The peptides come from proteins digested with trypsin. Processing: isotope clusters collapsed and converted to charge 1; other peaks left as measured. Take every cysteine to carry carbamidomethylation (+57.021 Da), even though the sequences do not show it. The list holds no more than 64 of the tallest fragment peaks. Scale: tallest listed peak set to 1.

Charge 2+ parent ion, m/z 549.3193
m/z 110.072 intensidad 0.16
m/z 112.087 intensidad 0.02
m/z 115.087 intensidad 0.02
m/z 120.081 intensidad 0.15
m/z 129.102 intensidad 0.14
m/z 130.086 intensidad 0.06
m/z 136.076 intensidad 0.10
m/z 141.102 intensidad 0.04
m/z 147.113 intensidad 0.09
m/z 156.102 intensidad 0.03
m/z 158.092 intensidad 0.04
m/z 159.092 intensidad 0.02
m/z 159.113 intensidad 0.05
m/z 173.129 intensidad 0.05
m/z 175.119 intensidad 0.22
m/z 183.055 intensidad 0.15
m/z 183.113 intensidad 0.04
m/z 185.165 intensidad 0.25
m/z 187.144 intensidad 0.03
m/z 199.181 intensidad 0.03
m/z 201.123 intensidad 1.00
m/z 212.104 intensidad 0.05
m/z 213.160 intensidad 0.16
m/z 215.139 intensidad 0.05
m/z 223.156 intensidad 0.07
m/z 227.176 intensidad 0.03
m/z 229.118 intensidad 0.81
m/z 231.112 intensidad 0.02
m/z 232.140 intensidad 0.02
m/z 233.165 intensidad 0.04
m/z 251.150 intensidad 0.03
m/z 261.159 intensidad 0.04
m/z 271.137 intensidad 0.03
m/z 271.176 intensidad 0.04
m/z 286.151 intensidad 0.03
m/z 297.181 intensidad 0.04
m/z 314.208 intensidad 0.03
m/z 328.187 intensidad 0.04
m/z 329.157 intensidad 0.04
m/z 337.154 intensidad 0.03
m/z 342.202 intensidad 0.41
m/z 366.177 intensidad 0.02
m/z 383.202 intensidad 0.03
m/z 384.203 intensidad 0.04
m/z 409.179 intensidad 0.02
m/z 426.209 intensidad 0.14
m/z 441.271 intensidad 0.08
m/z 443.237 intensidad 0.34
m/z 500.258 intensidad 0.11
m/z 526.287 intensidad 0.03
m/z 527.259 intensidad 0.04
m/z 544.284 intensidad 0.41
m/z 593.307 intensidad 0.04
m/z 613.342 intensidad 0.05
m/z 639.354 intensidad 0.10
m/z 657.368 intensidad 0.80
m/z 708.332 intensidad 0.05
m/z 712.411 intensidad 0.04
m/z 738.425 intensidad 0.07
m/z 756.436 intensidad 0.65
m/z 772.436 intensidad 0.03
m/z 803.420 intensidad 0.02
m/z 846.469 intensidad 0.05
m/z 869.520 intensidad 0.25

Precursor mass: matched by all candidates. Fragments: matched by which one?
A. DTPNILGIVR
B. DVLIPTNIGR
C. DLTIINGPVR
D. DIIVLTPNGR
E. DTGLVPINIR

Final answer: D, DIIVLTPNGR.

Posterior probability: 99%
Annotated peaks:
R-NH3 immonium 112.087
y1-NH3 158.092
y1 175.119
IV-CO internal 185.165
LT-CO internal 187.144
II-CO internal 199.181
a2 201.123
PN internal 212.104
IV internal 213.160
LT internal 215.139
II internal 227.176
b2 229.118
y2 232.140
a3 314.208
y3-NH3 329.157
b3 342.202
y4-NH3 426.209
b4 441.271
y4 443.237
y5-NH3 527.259
y5 544.284
y6-H2O 639.354
y6 657.368
y7-H2O 738.425
y7 756.436
y8 869.520